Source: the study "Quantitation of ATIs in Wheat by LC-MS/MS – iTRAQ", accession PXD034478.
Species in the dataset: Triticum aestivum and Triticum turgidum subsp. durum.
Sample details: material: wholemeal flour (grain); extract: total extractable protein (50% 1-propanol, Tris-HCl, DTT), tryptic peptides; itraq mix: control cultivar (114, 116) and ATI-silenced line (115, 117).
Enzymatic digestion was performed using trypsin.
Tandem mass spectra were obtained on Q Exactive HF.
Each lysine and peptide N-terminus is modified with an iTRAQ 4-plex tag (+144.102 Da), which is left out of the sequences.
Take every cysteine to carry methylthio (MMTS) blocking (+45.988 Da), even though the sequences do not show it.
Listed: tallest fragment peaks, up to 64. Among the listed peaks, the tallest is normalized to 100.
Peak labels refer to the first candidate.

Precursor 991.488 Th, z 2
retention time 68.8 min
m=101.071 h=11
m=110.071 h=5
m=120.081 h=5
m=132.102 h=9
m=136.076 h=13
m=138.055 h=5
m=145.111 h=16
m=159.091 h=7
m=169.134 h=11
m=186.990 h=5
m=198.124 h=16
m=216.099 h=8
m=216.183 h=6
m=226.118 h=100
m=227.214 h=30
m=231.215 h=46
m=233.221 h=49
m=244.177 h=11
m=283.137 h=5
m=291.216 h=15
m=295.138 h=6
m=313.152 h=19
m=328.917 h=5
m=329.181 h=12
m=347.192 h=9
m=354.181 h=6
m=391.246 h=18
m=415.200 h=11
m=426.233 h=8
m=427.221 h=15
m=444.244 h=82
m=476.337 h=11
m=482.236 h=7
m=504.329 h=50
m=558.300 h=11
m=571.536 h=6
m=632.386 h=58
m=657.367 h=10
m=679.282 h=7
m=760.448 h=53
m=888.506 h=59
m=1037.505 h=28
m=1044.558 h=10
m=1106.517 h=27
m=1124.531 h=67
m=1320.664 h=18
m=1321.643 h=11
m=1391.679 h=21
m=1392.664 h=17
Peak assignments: 132.102 (y1); 347.192 (y3); 444.244 (y4); 244.177 (b1); 391.246 (b2); 504.329 (b3); 632.386 (b4); 760.448 (b5); 888.506 (b6); 1037.505 (b7); 1124.531 (b8); 1320.664 (b10); 329.181 (y3-H2O); 426.233 (y4-H2O); 427.221 (y4-NH3); 1106.517 (b8-H2O); 216.183 (a1); 476.337 (a3); 198.124 (internal-PQ-CO); 216.099 (internal-QS); 226.118 (internal-PQ); 295.138 (internal-PQS-H2O); 313.152 (internal-PQS); 415.200 (internal-PVAM(ox)); 101.071 (immonium Q); 120.081 (immonium F); 145.111 (cleaved tag)
ID: VFLQQQCSPVAM(ox)PQSL
P(correct): 99%
Modified residues: oxidation on M12; Calculated monoisotopic mass: 1980.9593 Da; Explained intensity: 71%; Bonds covered: 12 of 15; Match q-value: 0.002; Peptide ends: one end was not made by the enzyme; Residues whose order the peaks leave open: P9-V10, A11-M12, Q14-S15